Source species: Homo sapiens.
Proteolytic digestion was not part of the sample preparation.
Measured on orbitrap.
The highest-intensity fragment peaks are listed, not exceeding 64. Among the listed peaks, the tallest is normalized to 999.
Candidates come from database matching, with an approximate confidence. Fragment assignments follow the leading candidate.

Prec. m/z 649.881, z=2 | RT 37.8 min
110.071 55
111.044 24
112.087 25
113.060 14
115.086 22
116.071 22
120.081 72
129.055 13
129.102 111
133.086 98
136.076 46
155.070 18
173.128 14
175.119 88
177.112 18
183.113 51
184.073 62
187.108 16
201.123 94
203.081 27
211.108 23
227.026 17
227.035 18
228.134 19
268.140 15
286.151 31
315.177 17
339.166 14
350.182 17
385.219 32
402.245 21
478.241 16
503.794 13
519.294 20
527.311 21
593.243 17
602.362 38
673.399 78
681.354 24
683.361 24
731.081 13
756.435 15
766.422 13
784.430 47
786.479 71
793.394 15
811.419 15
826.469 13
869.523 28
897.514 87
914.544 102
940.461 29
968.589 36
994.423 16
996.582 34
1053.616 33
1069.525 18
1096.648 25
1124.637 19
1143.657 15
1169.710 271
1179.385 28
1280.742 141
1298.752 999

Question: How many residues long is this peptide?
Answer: Peptide length = 11 residues.

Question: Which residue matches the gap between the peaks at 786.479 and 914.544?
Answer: The observed gap, 128.065, agrees with the residue mass of glutamine (Q), 128.059.

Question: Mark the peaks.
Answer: {"y1 +R": 175.12, "y3 +VQ": 402.25, "y5 +SI": 602.36, "y6 +A": 673.40, "y7 +I": 786.48, "y8 +Q": 914.54, "y10 +VR": 1169.71, "b3 +EVR": 385.22, "b7": 784.43, "b8 +I": 897.51, "b9 +V": 996.58, "b10 +Q": 1124.64, "y2-NH3": 286.15, "y9-NH3": 1053.62, "y9-NH3^2": 527.31, "b2-H2O": 211.11, "b7-H2O": 766.42, "a2": 201.12, "a7": 756.44, "a8": 869.52, "a9": 968.59, "a10": 1096.65, "precursor": 1298.75, "imm. R-NH3": 112.09}

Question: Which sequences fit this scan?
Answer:
  EVRQIASIVQR, 99%

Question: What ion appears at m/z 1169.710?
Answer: The ion at m/z 1169.710 is y10, corresponding to the last 10 residues (VRQIASIVQR), charge 1+.

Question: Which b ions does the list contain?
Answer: b3, b7, b8, b9 and b10.

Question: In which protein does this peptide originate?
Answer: Histone-lysine N-methyltransferase 2C (KMT2C, Q8NEZ4), residues 4531 to 4541.